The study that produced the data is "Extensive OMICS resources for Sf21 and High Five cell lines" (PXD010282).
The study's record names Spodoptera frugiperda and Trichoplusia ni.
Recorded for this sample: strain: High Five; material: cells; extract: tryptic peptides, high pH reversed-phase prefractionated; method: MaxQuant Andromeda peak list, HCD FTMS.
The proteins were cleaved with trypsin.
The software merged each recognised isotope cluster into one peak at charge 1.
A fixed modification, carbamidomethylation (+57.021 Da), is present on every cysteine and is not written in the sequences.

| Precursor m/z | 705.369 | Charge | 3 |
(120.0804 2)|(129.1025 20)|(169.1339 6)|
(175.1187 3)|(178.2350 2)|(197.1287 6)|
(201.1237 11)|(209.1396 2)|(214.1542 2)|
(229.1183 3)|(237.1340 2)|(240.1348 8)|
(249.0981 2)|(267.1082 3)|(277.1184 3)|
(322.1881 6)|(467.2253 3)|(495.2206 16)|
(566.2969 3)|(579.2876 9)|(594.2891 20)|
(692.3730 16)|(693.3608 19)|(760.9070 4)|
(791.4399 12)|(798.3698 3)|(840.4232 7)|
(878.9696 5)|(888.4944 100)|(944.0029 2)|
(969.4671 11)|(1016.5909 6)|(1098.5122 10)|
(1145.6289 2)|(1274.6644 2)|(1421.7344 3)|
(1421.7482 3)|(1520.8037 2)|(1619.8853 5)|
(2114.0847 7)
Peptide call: DIEHVVFEEKPVIQEFR, probability 0.99
Modifications: none; Matched intensity: 89%; Bond coverage: 14 of 16; Organism: Trichoplusia ni; Order not shown by the fragments: D1-I2, Q14-E15
Peak identities: y7 at 888.49 | b5 at 594.29 | b6 at 693.36 | b4 at 495.22 | y5 at 692.37 | y6 at 791.44 | b8 at 969.47 | a2 at 201.12 | b9 at 1098.51 | y4 at 579.29 | parent at 2114.08 | b7 at 840.42 | y2 at 322.19 | PV internal at 197.13 | PV-CO internal at 169.13 | y8 at 1016.59 | y14²⁺ at 878.97 | y13 at 1619.89 | y12²⁺ at 760.91 | y11 at 1421.75 | a4 at 467.23 | EH internal at 267.11 | y1 at 175.12 | FE internal at 277.12 | b2 at 229.12 | a5 at 566.30 | HV internal at 237.13 | y12 at 1520.80 | Imm-F at 120.08 | y10 at 1274.66 | y9 at 1145.63 | HV-CO internal at 209.14 | EH-H2O internal at 249.10